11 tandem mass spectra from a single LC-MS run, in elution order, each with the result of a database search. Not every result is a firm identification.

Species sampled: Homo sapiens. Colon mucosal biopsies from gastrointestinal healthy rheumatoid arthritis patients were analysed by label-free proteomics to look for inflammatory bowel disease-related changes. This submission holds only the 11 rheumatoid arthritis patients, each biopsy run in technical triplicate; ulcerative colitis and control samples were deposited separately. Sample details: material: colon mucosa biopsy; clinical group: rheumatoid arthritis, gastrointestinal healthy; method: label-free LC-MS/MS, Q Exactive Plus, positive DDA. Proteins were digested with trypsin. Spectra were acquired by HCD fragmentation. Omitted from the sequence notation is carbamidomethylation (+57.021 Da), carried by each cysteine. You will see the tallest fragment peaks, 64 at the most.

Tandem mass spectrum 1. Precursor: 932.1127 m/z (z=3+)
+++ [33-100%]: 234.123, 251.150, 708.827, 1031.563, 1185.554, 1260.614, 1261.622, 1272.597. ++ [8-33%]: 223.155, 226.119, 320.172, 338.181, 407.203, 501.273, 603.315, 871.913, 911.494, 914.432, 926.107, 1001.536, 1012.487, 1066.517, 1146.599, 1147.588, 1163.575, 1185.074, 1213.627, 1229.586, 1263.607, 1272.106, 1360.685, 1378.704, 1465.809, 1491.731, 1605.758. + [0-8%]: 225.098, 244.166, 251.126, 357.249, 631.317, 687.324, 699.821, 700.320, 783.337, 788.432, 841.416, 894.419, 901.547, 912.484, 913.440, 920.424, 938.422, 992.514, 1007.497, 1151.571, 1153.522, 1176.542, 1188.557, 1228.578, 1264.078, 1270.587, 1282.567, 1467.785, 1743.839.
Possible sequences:
#1 LHSSPQMAAQHNMVDDGSGKVEIWR as its M+1 isotope 90%
Theoretical neutral mass: 2792.3123 Da
Species: Homo sapiens
Order not shown by the fragments: L1-H2, P5-Q10, G17-V21, E22-R25
What each peak is: 603.315 y4, 1031.563 y9, 1146.599 y10, 1261.622 y11, 631.317 y11²⁺, 1360.685 y12, 1491.731 y13, 1605.758 y14, 871.913 y15²⁺, 1185.074 y21²⁺, 1228.578 y22²⁺, 1272.106 y23²⁺, 251.150 b2, 338.181 b3, 1188.557 b11, 1176.542 y21-NH3²⁺, 320.172 b3-H2O, 407.203 b4-H2O, 223.155 a2, 926.107 precursor-NH3³⁺, 225.098 internal-HS, 226.119 internal-PQ, 1272.597 y23²⁺ isotope

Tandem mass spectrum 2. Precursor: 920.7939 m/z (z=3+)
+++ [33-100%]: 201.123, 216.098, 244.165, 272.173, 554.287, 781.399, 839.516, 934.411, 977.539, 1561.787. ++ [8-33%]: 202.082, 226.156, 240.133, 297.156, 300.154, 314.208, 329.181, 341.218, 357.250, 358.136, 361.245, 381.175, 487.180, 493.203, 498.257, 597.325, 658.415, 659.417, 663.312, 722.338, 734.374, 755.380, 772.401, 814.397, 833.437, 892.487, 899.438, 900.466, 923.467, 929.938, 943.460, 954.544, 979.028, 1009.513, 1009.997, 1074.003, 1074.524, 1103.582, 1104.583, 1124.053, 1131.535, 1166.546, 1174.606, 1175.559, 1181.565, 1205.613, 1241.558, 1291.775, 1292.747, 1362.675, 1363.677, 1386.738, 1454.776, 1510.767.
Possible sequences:
#1 SLLSNVEGDNAVPMQHNN[+0.9840]RPTQPLK 75%
#2 SLLSNVEGDNAVPMQHNN[+0.9840]RPTQLPK 5%
What each peak is, assuming the first: 357.250 y3, 839.516 y7, 954.544 y8, 1561.787 y13, 781.399 y13²⁺, 923.467 y16²⁺, 1009.513 y18²⁺, 1074.003 y19²⁺, 201.123 b2, 314.208 b3, 772.401 y13-H2O²⁺, 498.257 b5-NH3, 597.325 b6-NH3, 1181.565 b12-H2O, 358.136 internal-GDNA

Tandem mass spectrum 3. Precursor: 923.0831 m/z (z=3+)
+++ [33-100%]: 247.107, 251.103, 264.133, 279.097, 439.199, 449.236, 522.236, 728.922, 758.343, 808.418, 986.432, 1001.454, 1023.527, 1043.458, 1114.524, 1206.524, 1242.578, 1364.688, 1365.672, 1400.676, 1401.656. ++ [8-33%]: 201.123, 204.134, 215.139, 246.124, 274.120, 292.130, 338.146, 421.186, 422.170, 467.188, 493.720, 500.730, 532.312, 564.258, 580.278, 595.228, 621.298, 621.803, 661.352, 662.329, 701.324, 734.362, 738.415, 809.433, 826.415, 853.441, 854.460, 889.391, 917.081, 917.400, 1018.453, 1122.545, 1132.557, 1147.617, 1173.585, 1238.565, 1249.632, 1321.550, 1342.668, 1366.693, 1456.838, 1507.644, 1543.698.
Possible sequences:
#1 QYFIEAHEIQWDYGPMGHDGSTGK as its M+1 isotope 90%
Theoretical neutral mass: 2765.2180 Da
Species: Homo sapiens
Order not shown by the fragments: Q1-Y2, I4-E8, I9-Q10, G20-T22, G23-K24
What each peak is: 204.134 y2, 449.236 y5, 564.258 y6, 701.324 y7, 758.343 y8, 889.391 y9, 986.432 y10, 493.720 y10²⁺, 1043.458 y11, 522.236 y11²⁺, 1206.524 y12, 1321.550 y13, 1507.644 y14, 292.130 b2, 439.199 b3, 1018.453 b8, 274.120 b2-H2O, 421.186 b3-H2O, 422.170 b3-NH3, 734.362 b6-H2O, 500.730 b8-H2O²⁺, 1114.524 b9-NH3, 1242.578 b10-NH3, 621.298 b10-H2O²⁺, 621.803 b10-NH3²⁺, 1543.698 b12-NH3, 264.133 a2, 917.081 precursor-NH3³⁺, 251.103 internal-DY-CO, 279.097 internal-DY, 338.146 internal-EAH, 467.188 internal-EAHE, 595.228 internal-PMGHDG

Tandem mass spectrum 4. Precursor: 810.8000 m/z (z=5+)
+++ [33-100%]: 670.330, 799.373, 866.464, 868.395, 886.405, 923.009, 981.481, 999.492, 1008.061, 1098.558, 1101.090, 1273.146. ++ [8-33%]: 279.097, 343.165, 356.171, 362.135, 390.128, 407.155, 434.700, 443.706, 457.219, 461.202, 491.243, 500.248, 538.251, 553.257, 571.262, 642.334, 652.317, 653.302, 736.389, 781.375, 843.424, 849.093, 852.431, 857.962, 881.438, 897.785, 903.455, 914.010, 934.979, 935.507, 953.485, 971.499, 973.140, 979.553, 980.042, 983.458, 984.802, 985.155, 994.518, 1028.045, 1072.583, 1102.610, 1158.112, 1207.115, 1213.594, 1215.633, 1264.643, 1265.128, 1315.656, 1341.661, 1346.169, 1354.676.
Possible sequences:
#1 FAHTNVESLVNEYDDNGEGIILFRPSHLTNKFEDK as its M+1 isotope 85%
Theoretical neutral mass: 4047.9603 Da
Species: Homo sapiens
Order not shown by the fragments: F1-H3, N11-E12, L22-F23, P25-H27, T29-K31, F32-K35
What each peak is: 538.251 y4, 881.438 y7, 994.518 y8, 1315.656 y11, 736.389 y12²⁺, 866.464 y14²⁺, 923.009 y15²⁺, 979.553 y16²⁺, 1008.061 y17²⁺, 1072.583 y18²⁺, 1101.090 y19²⁺, 1158.112 y20²⁺, 1215.633 y21²⁺, 1273.146 y22²⁺, 849.093 y22³⁺, 1354.676 y23²⁺, 903.455 y23³⁺, 356.171 b3, 457.219 b4, 571.262 b5, 670.330 b6, 799.373 b7, 886.405 b8, 443.706 b8²⁺, 999.492 b9, 500.248 b9²⁺, 1098.558 b10, 1341.661 b12, 857.962 y14-NH3²⁺, 914.010 y15-H2O²⁺, 1207.115 y21-NH3²⁺, 1264.643 y22-NH3²⁺, 1346.169 y23-NH3²⁺, 553.257 b5-H2O, 652.317 b6-H2O, 653.302 b6-NH3, 781.375 b7-H2O, 868.395 b8-H2O, 434.700 b8-H2O²⁺, 981.481 b9-H2O, 491.243 b9-H2O²⁺, 642.334 a6, 971.499 a9, 279.097 internal-YD, 407.155 internal-NEY

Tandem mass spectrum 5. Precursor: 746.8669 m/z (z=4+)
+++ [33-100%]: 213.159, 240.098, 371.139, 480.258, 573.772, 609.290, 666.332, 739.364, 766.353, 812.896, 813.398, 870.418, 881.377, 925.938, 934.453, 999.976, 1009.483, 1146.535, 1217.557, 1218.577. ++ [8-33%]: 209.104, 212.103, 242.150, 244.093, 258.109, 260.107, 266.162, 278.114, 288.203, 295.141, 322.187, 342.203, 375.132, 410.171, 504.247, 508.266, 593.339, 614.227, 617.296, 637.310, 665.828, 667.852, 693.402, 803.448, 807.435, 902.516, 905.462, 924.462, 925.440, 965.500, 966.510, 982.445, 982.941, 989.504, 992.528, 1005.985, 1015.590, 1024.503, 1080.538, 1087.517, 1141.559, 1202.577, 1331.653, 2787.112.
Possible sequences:
#1 [+42.0106]-LDFRRQQMQDFFLAHKDEEWFR 99%
Theoretical neutral mass: 2983.4188 Da
Species: Homo sapiens
Order not shown by the fragments: L1-Q7, F21-R22
What each peak is: 322.187 y2, 508.266 y3, 637.310 y4, 766.353 y5, 881.377 y6, 1009.483 y7, 1146.535 y8, 573.772 y8²⁺, 1217.557 y9, 609.290 y9²⁺, 665.828 y10²⁺, 739.364 y11²⁺, 812.896 y12²⁺, 870.418 y13²⁺, 934.453 y14²⁺, 999.976 y15²⁺, 925.440 y14-H2O²⁺, 925.938 y14-NH3²⁺, 209.104 internal-AH, 244.093 internal-QD, 260.107 internal-QM, 266.162 internal-HK, 375.132 internal-MQD, 410.171 internal-DFF, 666.332 y10²⁺ isotope, 813.398 y12²⁺ isotope

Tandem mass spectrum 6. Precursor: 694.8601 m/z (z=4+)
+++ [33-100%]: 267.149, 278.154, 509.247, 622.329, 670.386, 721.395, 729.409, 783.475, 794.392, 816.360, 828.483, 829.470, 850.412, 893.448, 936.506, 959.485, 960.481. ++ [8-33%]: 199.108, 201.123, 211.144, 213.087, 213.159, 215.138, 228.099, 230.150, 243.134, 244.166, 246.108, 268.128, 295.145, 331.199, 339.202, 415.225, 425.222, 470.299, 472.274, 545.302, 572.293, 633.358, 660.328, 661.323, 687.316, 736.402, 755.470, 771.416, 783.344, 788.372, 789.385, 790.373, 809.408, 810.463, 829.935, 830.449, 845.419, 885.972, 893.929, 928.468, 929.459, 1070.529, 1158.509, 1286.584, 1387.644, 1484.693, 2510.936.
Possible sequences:
#1 SSAIKLEVYPTSLTKNDLEDFFMK 99%
Theoretical neutral mass: 2775.4041 Da
Species: Homo sapiens
Order not shown by the fragments: S1-A3, I4-E7, P10-T11, S12-L13, N16-D17, M23-K24
What each peak is: 278.154 y2, 425.222 y3, 572.293 y4, 687.316 y5, 816.360 y6, 929.459 y7, 1158.509 y9, 1286.584 y10, 1387.644 y11, 794.392 y13²⁺, 893.448 y15²⁺, 246.108 b3, 729.409 b7, 828.483 b8, 228.099 b3-H2O, 810.463 b8-H2O, 470.299 internal-KLEV

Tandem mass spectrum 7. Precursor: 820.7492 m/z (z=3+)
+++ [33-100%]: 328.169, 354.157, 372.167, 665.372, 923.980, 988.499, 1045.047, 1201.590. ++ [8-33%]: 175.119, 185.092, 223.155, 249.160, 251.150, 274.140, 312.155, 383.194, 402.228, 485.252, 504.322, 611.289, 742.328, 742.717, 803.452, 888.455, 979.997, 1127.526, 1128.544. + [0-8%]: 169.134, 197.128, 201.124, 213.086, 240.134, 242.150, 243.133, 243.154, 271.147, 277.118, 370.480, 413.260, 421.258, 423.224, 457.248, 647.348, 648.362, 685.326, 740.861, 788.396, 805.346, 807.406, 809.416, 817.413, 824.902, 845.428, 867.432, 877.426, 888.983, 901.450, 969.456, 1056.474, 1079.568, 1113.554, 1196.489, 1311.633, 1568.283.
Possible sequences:
#1 SFHLEASLMDALLNDRPEFVR 99%
Theoretical neutral mass: 2459.2267 Da
Species: Homo sapiens
Order not shown by the fragments: S1-F2, S7-L8, M9-D10, A11-D15, P17-E18, F19-V20
What each peak is: 175.119 y1, 421.258 y3, 647.348 y5, 803.452 y6, 402.228 y6²⁺, 665.372 y11²⁺, 788.396 y13²⁺, 888.455 y15²⁺, 923.980 y16²⁺, 988.499 y17²⁺, 1045.047 y18²⁺, 1113.554 y19²⁺, 742.717 y19³⁺, 372.167 b3, 485.252 b4, 243.133 b4²⁺, 685.326 b6, 901.450 y7-NH3, 979.997 y17-NH3²⁺, 354.157 b3-H2O, 867.432 b8-H2O, 201.124 internal-SL, 223.155 internal-HL-CO, 251.150 internal-HL, 277.118 internal-EF
Probable co-eluting peptide: IYKVPSTETEALASNLMGMFEK [z=3] - 423.224 y3, 504.322 b4, 611.289 y5, 742.328 y6, 969.456 y8, 1127.526 y10

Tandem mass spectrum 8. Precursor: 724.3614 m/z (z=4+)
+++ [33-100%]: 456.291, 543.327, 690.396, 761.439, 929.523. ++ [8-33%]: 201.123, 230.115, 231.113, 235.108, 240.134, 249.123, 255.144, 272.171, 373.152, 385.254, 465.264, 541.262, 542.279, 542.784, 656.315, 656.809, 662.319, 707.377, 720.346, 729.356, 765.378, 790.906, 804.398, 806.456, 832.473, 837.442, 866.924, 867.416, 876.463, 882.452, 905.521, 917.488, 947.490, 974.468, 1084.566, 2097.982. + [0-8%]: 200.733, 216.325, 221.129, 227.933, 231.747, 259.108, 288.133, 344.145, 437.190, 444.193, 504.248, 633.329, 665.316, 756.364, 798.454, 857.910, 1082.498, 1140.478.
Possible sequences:
#1 KEEHLSIEDFTQAFGMTPAAFSALPR as its M+1 isotope 90%
Theoretical neutral mass: 2892.4116 Da
Species: Homo sapiens
Order not shown by the fragments: K1-I7, E8-D9, F10-T11, A13-G15, M16-T17, P25-R26
What each peak is: 272.171 y2, 385.254 y3, 456.291 y4, 543.327 y5, 690.396 y6, 761.439 y7, 832.473 y8, 929.523 y9, 465.264 y9²⁺, 837.442 b7, 541.262 b9²⁺, 665.316 b11²⁺, 729.356 b12²⁺, 866.924 b15²⁺, 255.144 y2-NH3, 240.134 b2-H2O, 656.315 b11-H2O²⁺, 656.809 b11-NH3²⁺, 720.346 b12-H2O²⁺, 756.364 b13-NH3²⁺, 857.910 b15-H2O²⁺, 201.123 internal-LS, 221.129 internal-FT-CO, 230.115 internal-TQ, 231.113 internal-FT-H2O, 235.108 internal-FS, 249.123 internal-FT

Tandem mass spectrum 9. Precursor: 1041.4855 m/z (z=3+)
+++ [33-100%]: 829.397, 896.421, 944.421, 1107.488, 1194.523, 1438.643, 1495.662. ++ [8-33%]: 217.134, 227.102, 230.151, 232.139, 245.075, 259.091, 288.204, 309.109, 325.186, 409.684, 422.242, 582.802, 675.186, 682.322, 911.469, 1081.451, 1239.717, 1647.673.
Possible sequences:
#1 MTKPPVQEMVDELQGPFSYDFSYWAR as its M+1 isotope 85%
Theoretical neutral mass: 3120.4361 Da
Order not shown by the fragments: M1-E8, M9-Q14, P16-F17, S22-R26
What each peak is: 682.322 y5, 829.397 y6, 944.421 y7, 1107.488 y8, 1194.523 y9, 1438.643 y11, 1495.662 y12, 911.469 b8, 230.151 internal-TK, 245.075 internal-DE, 325.186 internal-PVQ, 422.242 internal-PPVQ

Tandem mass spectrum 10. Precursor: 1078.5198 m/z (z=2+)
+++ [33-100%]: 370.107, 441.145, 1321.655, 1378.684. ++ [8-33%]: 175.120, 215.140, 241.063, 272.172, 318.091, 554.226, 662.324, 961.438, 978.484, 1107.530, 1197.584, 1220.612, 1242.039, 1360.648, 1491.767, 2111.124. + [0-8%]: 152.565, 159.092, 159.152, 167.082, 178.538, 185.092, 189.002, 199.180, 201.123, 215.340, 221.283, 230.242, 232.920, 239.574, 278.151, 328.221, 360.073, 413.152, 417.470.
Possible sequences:
#1 LSSDDFLGTLEMNLNSFPR 99%
Theoretical neutral mass: 2155.0256 Da
Species: Homo sapiens
Order not shown by the fragments: L1-S2, S3-F6, M12-F17
What each peak is: 175.120 y1, 272.172 y2, 978.484 y8, 1107.530 y9, 1220.612 y10, 1321.655 y11, 1378.684 y12, 1491.767 y13, 201.123 b2, 215.140 internal-TL, 318.091 internal-SDD

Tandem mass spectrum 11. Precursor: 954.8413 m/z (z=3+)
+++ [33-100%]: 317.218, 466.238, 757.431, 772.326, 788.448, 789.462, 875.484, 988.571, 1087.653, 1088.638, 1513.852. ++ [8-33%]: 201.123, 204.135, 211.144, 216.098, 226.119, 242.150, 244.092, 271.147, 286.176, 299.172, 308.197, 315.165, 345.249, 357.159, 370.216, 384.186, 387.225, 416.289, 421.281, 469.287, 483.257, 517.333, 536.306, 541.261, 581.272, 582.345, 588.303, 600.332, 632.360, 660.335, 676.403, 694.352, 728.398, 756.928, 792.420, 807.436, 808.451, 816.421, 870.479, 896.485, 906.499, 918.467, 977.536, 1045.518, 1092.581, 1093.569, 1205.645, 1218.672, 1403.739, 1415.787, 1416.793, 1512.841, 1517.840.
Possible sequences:
#1 SVVTGGVQSVMGSRLGQ[+0.9840]MVLSGVDTVLGK 50%
#2 SVVTGGVQSVMGSRLGQMVLSGVDTVLGK as its M+1 isotope 30%
#3 SVVTGGVQSVMGSR[+0.9840]LGQMVLSGVDTVLGK 15%
Species: Homo sapiens
What each peak is, assuming the first: 204.135 y2, 317.218 y3, 416.289 y4, 517.333 y5, 632.360 y6, 788.448 y8, 875.484 y9, 988.571 y10, 1087.653 y11, 1218.672 y12, 1517.840 y15, 286.176 b3, 387.225 b4, 600.332 b7, 728.398 b8, 1045.518 b11, 694.352 y14-NH3²⁺, 483.257 b6-H2O, 896.485 b10-H2O, 201.123 internal-VT, 216.098 internal-QS, 315.165 internal-VQS